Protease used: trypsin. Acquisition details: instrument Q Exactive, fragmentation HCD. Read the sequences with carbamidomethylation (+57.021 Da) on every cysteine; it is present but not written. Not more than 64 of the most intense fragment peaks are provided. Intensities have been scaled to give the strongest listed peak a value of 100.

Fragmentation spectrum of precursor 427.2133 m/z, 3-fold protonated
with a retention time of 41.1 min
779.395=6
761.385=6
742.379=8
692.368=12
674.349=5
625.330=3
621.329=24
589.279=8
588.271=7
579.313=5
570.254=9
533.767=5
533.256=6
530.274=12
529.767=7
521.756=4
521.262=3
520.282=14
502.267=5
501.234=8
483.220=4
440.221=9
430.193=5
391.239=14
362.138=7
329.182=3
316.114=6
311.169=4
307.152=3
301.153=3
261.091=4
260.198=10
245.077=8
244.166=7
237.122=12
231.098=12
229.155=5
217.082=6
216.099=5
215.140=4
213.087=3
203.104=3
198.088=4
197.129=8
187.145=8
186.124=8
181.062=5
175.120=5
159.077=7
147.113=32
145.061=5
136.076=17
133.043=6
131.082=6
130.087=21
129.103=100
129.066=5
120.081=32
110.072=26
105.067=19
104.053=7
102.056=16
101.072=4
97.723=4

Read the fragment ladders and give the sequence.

Precursor record: m/z 427.2133 | charge 3+ | neutral mass 1278.618 Da.

y series read C-terminus first; origin at water plus a proton (19.018):
y1 147.113: +128.095 = K
y2 260.198: +113.085 = L/I
y3 391.239: +131.041 = M
y4 520.282: +129.043 = E
y5 621.329: +101.047 = T
y6 692.368: +71.039 = A
y7 779.395: +87.027 = S
Remaining mass between the last y ion and MH+: 500.23 = a stretch that the mass alone does not identify

b series, N-terminal end first, starting from the mass of a proton (1.007):
b2 186.124: +185.117 = possibly G + K (order not shown)
b3 301.153: +115.029 = D
b4 430.193: +129.040 = E
b5 501.234: +71.041 = A
b6 588.271: +87.037 = S

From these steps alone: <gap 185.117>DEASATEMLK. Read L as L or I.

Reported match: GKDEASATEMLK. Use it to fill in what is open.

The gap of 185.117 is GK, calculated 185.116.
The whole peptide comes to 1278.613 Da, against 1278.618 measured.

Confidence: very high
Marked peaks: 147.113 = y(1), 260.198 = y(2), 391.239 = y(3), 520.282 = y(4), 621.329 = y(5), 311.169 = y(5)²⁺, 692.368 = y(6), 779.395 = y(7), 186.124 = b(2), 301.153 = b(3), 430.193 = b(4), 501.234 = b(5), 588.271 = b(6), 129.103 = y(1)-H2O, 130.087 = y(1)-NH3, 502.267 = y(4)-H2O, 674.349 = y(6)-H2O, 761.385 = y(7)-H2O, 483.220 = b(5)-H2O, 570.254 = b(6)-H2O, 316.114 = internal DEA, 362.138 = internal TEM, 102.056 = Imm-E, 104.053 = Imm-M